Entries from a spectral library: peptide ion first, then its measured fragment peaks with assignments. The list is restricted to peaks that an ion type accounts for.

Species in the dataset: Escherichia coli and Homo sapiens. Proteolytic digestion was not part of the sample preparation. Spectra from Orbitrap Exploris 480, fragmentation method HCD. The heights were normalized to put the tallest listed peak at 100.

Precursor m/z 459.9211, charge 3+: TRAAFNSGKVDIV
118.086,100% = y1
120.081,49% = imm F
186.124,15% = internal GK
241.129,10% = b2-NH3
258.156,8% = b2
372.233,13% = a4
400.230,58% = b4
507.778,26% = b10-H2O++
516.782,21% = b10++
519.302,19% = a5
547.299,50% = b5
565.293,17% = b11-H2O++
565.786,35% = b11-NH3++
574.297,98% = b11++
630.389,10% = y6
630.840,16% = b12++
661.341,36% = b6
748.374,19% = b7
788.373,15% = b8-NH3
805.396,64% = b8
933.492,17% = b9
Match probability: 0.99